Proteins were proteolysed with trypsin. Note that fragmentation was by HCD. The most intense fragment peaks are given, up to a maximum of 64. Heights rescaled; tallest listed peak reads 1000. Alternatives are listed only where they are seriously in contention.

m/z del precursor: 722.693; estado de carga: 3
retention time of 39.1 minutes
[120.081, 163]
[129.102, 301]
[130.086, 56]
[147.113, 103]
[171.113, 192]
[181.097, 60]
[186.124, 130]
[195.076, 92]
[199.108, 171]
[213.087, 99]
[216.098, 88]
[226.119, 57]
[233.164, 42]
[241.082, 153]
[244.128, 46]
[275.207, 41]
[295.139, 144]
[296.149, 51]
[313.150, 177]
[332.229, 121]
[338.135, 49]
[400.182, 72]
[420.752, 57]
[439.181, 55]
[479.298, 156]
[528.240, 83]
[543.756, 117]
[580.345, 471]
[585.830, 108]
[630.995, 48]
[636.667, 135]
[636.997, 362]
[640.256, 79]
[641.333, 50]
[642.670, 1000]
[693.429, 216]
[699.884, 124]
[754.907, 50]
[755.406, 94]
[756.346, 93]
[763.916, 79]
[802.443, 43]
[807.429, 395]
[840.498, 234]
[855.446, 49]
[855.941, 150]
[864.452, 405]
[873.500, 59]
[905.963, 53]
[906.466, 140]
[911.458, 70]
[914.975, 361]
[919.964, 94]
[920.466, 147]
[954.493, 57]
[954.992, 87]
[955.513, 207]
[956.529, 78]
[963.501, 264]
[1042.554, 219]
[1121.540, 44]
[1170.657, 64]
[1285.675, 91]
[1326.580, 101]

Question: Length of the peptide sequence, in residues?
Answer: 19 residues.

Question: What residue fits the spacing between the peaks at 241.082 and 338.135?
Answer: Gap: 97.053 | Match: proline (P) | Residue mass: 97.053

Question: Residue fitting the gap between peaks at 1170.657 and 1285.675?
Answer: Observed difference: 115.018. Matching residue: aspartate (D). Residue mass: 115.027.

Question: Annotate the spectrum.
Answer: 147.113: y1 +K; 275.207: y2 +K; 332.229: y3 +G; 479.298: y4 +F; 580.345: y5 +T; 693.429: y6 +I; 840.498: y7 +F; 420.752: y7 2+; 1042.554: y9 +SD; 1170.657: y10 +K; 585.830: y10 2+; 1285.675: y11 +D; 699.884: y12 2+ +I; 763.916: y13 2+ +Q; 807.429: y14 2+ +S; 864.452: y15 2+ +N; 914.975: y16 2+ +T; 963.501: y17 2+ +P; 642.670: y17 3+; 241.082: b2 +[Gln->pyro-Glu]-QE; 338.135: b3 +P; 439.181: b4 +T; 640.256: b6 +NS; 1326.580: b12; 129.102: y1-H2O; 130.086: y1-NH3; 754.907: y13-H2O 2+; 755.406: y13-NH3 2+; 855.446: y15-H2O 2+; 855.941: y15-NH3 2+; 905.963: y16-H2O 2+; 906.466: y16-NH3 2+; 954.493: y17-H2O 2+; 954.992: y17-NH3 2+; 213.087: a2; 171.113: internal PT-CO; 181.097: internal PT-H2O; 186.124: internal GK; 199.108: internal PT; 216.098: internal TN; 244.128: internal DK; 295.139: internal PTN-H2O; 313.150: internal PTN; 400.182: internal PTNS; 528.240: internal PTNSQ; 120.081: imm F

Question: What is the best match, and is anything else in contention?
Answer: [Gln->pyro-Glu]-QEPTNSQIDKSDFITFGKK
Estimated confidence: high
Not ruled out: none close